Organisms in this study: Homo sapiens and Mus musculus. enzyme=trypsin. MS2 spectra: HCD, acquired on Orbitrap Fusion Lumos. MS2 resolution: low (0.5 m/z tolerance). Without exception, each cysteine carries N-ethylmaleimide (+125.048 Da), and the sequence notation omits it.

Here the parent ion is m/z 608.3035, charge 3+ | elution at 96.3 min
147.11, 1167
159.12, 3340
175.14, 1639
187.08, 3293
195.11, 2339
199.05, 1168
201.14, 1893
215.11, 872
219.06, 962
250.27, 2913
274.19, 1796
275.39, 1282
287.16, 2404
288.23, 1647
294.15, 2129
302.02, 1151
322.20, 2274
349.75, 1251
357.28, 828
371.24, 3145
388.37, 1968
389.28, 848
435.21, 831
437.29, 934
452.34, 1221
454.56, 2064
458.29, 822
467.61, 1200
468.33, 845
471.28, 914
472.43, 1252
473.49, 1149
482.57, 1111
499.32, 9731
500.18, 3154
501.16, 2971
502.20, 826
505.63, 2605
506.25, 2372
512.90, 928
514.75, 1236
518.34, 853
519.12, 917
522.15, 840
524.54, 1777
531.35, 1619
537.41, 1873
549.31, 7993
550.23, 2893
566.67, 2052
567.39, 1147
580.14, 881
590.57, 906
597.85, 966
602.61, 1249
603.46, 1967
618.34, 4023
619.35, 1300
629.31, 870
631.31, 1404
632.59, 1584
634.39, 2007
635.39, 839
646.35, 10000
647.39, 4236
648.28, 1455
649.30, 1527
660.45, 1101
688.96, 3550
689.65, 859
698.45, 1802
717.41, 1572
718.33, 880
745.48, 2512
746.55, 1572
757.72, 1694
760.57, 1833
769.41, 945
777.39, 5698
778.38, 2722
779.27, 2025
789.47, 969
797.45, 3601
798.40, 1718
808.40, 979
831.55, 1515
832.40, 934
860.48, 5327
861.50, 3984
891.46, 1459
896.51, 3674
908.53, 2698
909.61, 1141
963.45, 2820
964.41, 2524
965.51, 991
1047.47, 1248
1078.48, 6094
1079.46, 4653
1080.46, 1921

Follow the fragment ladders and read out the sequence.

The precursor is at m/z 608.3035, its charge is 3+, and its neutral mass is 1821.889 Da.

Here is the y series, read from the C-terminus and starting from water plus a proton (19.018):
y1 147.11: +128.09 = K/Q
y2 294.15: +147.04 = F
y4 452.34: +158.19 = tentatively A + S, or G + T, order unknown
y5 549.31: +96.97 = P
y6 777.39: +228.08 = C(+125.05)
y7 963.45: +186.06 = W
y8 1078.48: +115.03 = D
Gap from the last y ion to MH+: 744.42 = a gap, left open

b ladder as read from the N-terminus, with a proton (1.007) as the base:
b(n) 371.24: +370.23 = a gap, left open
b(n) 499.32: +128.08 = K/Q
b(n) 646.35: +147.03 = F
b(n) 745.48: +99.13 = V
b(n) 860.48: +115.00 = D

Combined: (370.23 Da)(K/Q)FVDWCP(158.19 Da)F(K/Q). These steps give only the mass of each gap.

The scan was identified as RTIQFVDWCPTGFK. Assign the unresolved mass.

RTI weighs 370.233, for the gap of 370.23.
TG weighs 158.069, for the gap of 158.19.
Whole peptide: calculated 1821.887 Da, measured 1821.889.

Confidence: 99%
Fragment annotation: 147.11: y1, 159.12: immonium W, 250.27: b4++, 294.15: y2, 371.24: b3, 435.21: y4-NH3, 452.34: y4, 499.32: b4, 500.18: b4 isotope, 549.31: y5, 550.23: y5 isotope, 646.35: b5, 647.39: b5 isotope, 745.48: b6, 746.55: b6 isotope, 777.39: y6, 778.38: y6 isotope, 860.48: b7, 963.45: y7, 1078.48: y8, 1079.46: y8 isotope